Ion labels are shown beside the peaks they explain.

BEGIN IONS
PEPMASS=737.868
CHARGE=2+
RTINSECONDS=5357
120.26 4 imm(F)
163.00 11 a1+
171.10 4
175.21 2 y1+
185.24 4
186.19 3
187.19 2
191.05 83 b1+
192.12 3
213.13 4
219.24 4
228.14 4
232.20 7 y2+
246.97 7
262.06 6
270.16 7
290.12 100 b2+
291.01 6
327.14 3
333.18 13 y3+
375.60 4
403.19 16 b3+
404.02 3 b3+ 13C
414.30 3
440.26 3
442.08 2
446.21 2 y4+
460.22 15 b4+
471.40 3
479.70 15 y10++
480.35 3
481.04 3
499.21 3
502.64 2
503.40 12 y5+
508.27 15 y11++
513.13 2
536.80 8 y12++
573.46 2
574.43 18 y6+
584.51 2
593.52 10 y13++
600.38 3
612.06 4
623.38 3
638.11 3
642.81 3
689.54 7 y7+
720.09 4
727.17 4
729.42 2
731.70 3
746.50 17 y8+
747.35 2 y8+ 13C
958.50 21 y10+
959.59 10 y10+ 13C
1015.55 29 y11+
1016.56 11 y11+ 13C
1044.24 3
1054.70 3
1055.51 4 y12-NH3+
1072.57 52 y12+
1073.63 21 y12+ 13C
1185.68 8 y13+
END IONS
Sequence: [+43.0058]-FVIGGPDGDAGLTGR
Certainty: very likely
Elemental formula: C63H99N19O22
Monoisotopic mass: 1473.7212 Da
Explained intensity: 80%
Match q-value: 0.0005
From protein: S-adenosylmethionine synthase (metK, A9W731)
Organism: Methylorubrum extorquens

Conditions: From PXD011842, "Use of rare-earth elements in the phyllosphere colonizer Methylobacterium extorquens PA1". Source species: Methylorubrum extorquens PA1. Sample details: strain: PA1; material: bacterial cells. Digestion of the proteins employed trypsin. Recorded with HCD fragmentation (instrument: Orbitrap Fusion). The fragment scans are low resolution (about ±0.5 m/z).